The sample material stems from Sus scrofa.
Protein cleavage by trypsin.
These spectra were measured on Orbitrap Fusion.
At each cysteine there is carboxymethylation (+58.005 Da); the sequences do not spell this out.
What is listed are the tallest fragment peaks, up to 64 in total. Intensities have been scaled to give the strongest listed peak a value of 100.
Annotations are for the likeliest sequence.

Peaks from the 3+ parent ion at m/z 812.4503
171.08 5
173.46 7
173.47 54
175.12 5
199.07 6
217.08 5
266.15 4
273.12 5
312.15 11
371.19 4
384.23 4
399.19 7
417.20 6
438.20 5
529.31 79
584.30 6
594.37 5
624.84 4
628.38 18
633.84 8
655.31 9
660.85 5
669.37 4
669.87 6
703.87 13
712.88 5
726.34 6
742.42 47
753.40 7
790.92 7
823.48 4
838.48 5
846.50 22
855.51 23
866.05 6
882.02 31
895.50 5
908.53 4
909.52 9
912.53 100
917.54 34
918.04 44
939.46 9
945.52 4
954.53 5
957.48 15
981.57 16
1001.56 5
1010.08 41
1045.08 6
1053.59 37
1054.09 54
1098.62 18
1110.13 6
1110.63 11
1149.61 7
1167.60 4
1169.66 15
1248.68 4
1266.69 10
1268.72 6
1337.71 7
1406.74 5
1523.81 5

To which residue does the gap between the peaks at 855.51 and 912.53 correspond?
For a gap of 57.02, the match is glycine (G), with residue mass 57.02.

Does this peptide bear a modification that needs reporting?
Nope.

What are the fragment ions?
175.12 y1, 199.07 b2-18, 217.08 b2, 273.12 internal-SGQ, 312.15 b3-18, 384.23 internal-VGLN, 399.19 b4-18, 417.20 b4, 529.31 y5, 624.84 b13-18(2+), 628.38 y6, 633.84 b13(2+), 655.31 b7-18, 660.85 b14-17(2+), 669.37 b14(2+), 669.87 b14(2+)+i, 703.87 b15-18(2+), 712.88 b15(2+), 726.34 b8-18, 742.42 y7, 753.40 b16-18(2+), 790.92 b17(2+), 838.48 y8-17, 846.50 y17(2+), 855.51 y8, 882.02 y18(2+), 895.50 y9-17, 908.53 y19-18(2+), 912.53 y9, 917.54 y19(2+), 918.04 y19(2+)+i, 939.46 b10-18, 957.48 b10, 981.57 y20(2+), 1001.56 y21-17(2+), 1010.08 y21(2+), 1045.08 y22-17(2+), 1053.59 y22(2+), 1054.09 y22(2+)+i, 1098.62 y11, 1110.13 y23(2+), 1110.63 y23(2+)+i, 1169.66 y12, 1248.68 b13-18, 1266.69 b13, 1268.72 y13, 1337.71 b14, 1406.74 b15-18, 1523.81 b16

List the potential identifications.
ESLSGQAAGRPLVASVGLNVPASVR, 0.99